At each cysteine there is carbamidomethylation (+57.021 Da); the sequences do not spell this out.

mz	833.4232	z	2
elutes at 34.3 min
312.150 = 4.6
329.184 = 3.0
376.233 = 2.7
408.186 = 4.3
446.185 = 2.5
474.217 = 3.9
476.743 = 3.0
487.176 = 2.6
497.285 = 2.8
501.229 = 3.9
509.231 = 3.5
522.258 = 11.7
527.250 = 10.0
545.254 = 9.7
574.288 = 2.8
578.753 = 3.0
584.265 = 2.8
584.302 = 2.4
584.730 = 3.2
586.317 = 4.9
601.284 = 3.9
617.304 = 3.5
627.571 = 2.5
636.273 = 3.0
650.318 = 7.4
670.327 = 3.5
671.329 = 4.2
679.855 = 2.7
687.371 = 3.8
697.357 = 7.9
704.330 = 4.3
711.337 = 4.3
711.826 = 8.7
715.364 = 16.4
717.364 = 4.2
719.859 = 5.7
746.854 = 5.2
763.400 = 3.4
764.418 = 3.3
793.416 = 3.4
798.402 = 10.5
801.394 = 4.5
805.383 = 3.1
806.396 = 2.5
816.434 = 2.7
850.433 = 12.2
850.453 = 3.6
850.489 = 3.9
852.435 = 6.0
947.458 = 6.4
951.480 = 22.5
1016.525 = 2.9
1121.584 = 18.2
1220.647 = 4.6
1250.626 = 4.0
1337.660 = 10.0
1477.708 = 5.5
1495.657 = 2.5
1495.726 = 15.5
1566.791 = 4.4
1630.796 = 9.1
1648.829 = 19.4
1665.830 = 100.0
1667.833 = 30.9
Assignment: VAGTSEGLTSLQM(+15.99)DIK, firm, 99%
Mods: oxidation on M13; Theoretical neutral mass: 1664.8291 Da; Matched intensity: 60%; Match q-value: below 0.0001; Source protein: Polyribonucleotide nucleotidyltransferase (pnp, B8GWZ0); Species: Caulobacter vibrioides; Measured neutral mass: 1664.832 Da
Fragment ions: 329.184 b4 | 522.258 y4 | 527.250 b6-H2O | 545.254 b6 | 584.265 b7-H2O | 586.317 y5-CH4SO | 617.304 y11-NH3^2 | 650.318 y5 | 687.371 a8 | 697.357 b8-H2O | 711.337 y13-NH3^2 | 715.364 b8 | 719.859 y13^2 | 763.400 y6 | 798.402 b9-H2O | 850.433 y7 | 951.480 y8 | 1016.525 b11 | 1121.584 y10 | 1250.626 y11 | 1337.660 y12 | 1477.708 y14-H2O | 1495.726 y14 | 1665.830 parent

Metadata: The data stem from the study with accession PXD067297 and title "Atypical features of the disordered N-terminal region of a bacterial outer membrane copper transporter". The sample comes from Caulobacter vibrioides NA1000. Sample details: strain: NA1000; medium: PYE. Protease used: trypsin. Instrument for these spectra: timsTOF Pro.